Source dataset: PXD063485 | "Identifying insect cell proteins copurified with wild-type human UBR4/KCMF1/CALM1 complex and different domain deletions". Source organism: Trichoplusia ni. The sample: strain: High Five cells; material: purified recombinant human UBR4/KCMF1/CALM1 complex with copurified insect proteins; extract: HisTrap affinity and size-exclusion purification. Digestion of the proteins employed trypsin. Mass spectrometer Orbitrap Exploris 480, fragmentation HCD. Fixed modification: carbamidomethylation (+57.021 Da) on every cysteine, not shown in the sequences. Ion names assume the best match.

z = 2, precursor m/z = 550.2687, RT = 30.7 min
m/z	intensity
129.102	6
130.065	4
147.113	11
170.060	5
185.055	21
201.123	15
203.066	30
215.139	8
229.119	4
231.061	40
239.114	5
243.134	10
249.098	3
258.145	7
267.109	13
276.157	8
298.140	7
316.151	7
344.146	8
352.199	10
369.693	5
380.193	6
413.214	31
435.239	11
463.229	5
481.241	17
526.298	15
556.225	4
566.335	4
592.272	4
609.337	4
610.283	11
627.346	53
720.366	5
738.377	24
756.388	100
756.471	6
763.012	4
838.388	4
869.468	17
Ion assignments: y1 (147.113), y2 (276.157), y3 (413.214), y4 (526.298), y5 (627.346), y6 (756.388), y7 (869.468), y7^2 (435.239), b2 (231.061), b3 (344.146), y1-H2O (129.102), y2-H2O (258.145), y5-H2O (609.337), y6-H2O (738.377), y6-H2O^2 (369.693), b5-H2O (556.225), a2 (203.066), a3 (316.151), int. DI-CO (201.123), int. TL (215.139), int. DI (229.119), int. HE-CO (239.114), int. IE (243.134), int. HE-H2O (249.098), int. HE (267.109), int. TLH (352.199), int. LHE (380.193), int. ETLH (481.241)
First choice: DDIETLHEK (99%)
Modifications: none
Chemical formula: C46H74N12O19
Theoretical neutral mass: 1098.5193 Da
Precursor error: +3.2 ppm
Explained intensity: 86%
Bonds covered: 7 of 8
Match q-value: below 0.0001
Protein match: Dynein heavy chain, cytoplasmic (LOC113503403, A0A7E5WLB6)
Order not shown by the fragments: none